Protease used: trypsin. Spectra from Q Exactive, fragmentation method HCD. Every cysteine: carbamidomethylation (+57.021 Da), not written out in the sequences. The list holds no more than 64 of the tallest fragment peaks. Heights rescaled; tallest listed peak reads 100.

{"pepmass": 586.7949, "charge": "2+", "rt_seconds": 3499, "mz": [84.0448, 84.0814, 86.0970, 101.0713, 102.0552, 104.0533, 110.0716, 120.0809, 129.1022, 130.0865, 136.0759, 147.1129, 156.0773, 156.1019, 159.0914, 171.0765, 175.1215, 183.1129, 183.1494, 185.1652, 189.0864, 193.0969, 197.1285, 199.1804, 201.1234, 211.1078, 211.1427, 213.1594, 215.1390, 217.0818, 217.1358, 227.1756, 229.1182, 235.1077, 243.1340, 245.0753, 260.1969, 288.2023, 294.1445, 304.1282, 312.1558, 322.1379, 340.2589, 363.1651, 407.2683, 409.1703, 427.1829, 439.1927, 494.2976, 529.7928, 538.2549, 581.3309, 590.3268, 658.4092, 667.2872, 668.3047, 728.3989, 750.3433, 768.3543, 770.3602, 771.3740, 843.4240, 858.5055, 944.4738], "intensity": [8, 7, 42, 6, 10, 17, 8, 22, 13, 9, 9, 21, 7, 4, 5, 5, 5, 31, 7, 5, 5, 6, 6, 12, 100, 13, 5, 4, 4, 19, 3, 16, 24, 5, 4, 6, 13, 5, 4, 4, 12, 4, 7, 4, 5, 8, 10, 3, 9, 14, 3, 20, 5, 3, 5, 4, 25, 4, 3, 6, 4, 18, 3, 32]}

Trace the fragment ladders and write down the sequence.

A precursor at m/z 586.7949 with charge 2+ means a neutral mass of 1171.575 Da.

The y-ion series, read from the C-terminus, with a start of 19.018 (water plus a proton):
y1 147.1129: +128.0951 = K
y2 260.1969: +113.0840 = L/I
y3 407.2683: +147.0714 = F
y4 494.2976: +87.0293 = S
y5 581.3309: +87.0333 = S
y6 728.3989: +147.0680 = F
y7 843.4240: +115.0251 = D
y8 944.4738: +101.0498 = T
From the last y ion to the whole peptide (MH+): 228.11 = a gap that fits D + L/I, or E + V, or M + P (order open)

Combined: [228.11]TDFSSFLK. These steps give only the mass of each gap. Any L could be I.

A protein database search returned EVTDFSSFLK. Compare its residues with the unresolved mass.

228.11 = EV (calculated 228.111)
The whole peptide comes to 1171.576 Da, against 1171.575 measured.

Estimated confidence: 99%
Peak identities: 147.1129 y1; 260.1969 y2; 407.2683 y3; 494.2976 y4; 581.3309 y5; 728.3989 y6; 843.4240 y7; 944.4738 y8; 229.1182 b2; 129.1022 y1-H2O; 130.0865 y1-NH3; 211.1078 b2-H2O; 312.1558 b3-H2O; 427.1829 b4-H2O; 102.0552 a1; 201.1234 a2; 189.0864 TD-CO internal; 217.0818 TD internal; 235.1077 FS internal; 304.1282 FSS-H2O internal; 322.1379 FSS internal; 84.0448 immonium E-H2O; 84.0814 immonium K-NH3; 86.0970 immonium L/I; 120.0809 immonium F